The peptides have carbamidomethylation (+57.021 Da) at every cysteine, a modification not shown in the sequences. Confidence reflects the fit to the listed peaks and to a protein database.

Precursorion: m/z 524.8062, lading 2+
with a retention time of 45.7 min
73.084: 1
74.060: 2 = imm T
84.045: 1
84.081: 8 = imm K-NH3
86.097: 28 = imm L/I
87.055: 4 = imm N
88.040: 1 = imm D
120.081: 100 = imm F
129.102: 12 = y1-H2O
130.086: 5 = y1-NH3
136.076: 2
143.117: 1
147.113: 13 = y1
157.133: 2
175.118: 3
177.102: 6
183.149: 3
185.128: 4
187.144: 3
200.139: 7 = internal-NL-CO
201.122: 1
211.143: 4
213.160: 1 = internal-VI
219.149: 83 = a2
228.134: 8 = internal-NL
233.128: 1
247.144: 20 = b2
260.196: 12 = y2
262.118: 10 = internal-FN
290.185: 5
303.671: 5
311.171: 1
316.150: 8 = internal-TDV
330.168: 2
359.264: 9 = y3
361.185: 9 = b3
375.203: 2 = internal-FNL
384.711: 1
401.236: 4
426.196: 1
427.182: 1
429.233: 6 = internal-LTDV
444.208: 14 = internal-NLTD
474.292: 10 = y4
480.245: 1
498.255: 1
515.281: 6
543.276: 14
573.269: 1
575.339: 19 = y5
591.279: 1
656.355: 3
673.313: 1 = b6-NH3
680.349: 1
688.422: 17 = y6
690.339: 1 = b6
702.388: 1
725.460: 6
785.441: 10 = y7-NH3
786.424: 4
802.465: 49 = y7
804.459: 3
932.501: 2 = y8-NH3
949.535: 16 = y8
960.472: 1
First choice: VFNLTDVIK, probability 99%
Modified residues: none | Chemical formula: C49H81N11O14 | Calculated mass: 1047.5964 Da | Precursor error: +1.3 ppm | Matched intensity: 83% | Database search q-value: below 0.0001

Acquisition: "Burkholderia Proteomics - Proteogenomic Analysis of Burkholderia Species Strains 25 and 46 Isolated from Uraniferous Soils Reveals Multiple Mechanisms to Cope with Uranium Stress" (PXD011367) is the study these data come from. The sample derives from Burkholderia sp. H5.7(2011). Conditions of this sample: strain: SRS-46; genome: SAMN08567954; material: cells; treatment: untreated (no uranium); dose: 0 µM uranium; time: 1 day; medium: 4 M medium with 0.04% yeast extract. Protein cleavage by trypsin. Recorded on Q Exactive.